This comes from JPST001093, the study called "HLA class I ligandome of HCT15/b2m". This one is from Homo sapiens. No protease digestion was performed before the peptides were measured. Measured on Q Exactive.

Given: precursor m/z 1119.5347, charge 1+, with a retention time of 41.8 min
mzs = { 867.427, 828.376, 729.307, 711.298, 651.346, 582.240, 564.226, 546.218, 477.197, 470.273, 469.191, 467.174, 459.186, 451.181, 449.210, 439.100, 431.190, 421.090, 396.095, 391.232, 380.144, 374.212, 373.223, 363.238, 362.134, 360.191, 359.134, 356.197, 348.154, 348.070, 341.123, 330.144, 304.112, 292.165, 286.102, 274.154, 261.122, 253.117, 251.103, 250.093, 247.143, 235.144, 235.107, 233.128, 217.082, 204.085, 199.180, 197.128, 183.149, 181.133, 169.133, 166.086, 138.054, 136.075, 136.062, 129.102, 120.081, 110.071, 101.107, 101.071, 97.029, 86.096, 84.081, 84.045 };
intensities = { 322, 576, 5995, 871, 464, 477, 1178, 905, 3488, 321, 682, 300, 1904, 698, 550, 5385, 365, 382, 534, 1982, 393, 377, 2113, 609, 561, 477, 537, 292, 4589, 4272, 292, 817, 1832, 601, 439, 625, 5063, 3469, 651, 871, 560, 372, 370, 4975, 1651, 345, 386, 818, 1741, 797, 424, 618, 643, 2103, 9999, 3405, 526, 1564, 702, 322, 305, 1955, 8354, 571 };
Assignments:
166.086 y1
253.117 y2
469.191 y4
729.307 y6
828.376 y7
292.165 b2
391.232 b3
651.346 b5
867.427 b7
235.107 y2-H2O
451.181 y4-H2O
711.298 y6-H2O
470.273 b4-H2O
101.107 a1
363.238 a3
286.102 int. SES-H2O
304.112 int. SES
330.144 int. PYS-H2O
348.154 int. PYS
360.191 int. YVP
362.134 int. YSE-H2O
380.144 int. YSE
467.174 int. YSES
477.197 int. PYSE
564.226 int. PYSES
84.045 Imm-E-H2O
84.081 Imm-K-NH3
120.081 Imm-F
136.075 Imm-Y
Possible peptides:
1) KYVPYSESF [high]
PTMs: none
Chemical formula: C54H74N10O16
Monoisotopic mass: 1118.5284 Da
Intensity explained: 44%
Bonds covered: 5 of 8
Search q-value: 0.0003
Protein's organism: Homo sapiens